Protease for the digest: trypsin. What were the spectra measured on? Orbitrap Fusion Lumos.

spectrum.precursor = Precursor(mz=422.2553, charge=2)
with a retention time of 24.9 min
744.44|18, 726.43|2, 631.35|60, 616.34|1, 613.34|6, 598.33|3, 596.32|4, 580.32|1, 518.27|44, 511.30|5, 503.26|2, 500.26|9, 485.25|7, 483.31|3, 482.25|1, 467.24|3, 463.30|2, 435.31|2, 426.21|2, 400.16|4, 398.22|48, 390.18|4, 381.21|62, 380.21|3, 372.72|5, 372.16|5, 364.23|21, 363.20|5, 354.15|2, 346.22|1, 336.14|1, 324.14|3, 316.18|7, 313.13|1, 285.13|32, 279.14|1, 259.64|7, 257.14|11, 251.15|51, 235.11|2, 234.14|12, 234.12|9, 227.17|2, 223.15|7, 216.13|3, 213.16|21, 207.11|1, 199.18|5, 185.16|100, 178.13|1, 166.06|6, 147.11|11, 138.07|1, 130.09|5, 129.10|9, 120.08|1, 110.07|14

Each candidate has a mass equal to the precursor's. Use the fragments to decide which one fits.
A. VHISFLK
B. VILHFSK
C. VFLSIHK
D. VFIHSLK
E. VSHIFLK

Answer: B

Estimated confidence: 99%
Interpreted peaks: 110.07 is Imm-H | 120.08 is Imm-F | 129.10 is y_1-H2O | 130.09 is y_1-NH3 | 147.11 is y_1 | 185.16 is a_2 | 199.18 is IL-CO internal | 207.11 is FS-CO internal | 213.16 is b_2 | 216.13 is y_2-H2O | 223.15 is LH-CO internal | 227.17 is IL internal | 234.14 is y_2 | 235.11 is FS internal | 251.15 is LH internal | 257.14 is HF-CO internal | 259.64 is y_4 2+ | 285.13 is HF internal | 316.18 is y_5 2+ | 354.15 is HFS-H2O internal | 363.20 is y_3-H2O | 364.23 is ILH internal | 372.16 is HFS internal | 372.72 is y_6 2+ | 381.21 is y_3 | 398.22 is LHF internal | 435.31 is a_4 | 463.30 is b_4 | 485.25 is LHFS internal | 500.26 is y_4-H2O | 511.30 is ILHF internal | 518.27 is y_4 | 613.34 is y_5-H2O | 631.35 is y_5 | 726.43 is y_6-H2O | 744.44 is y_6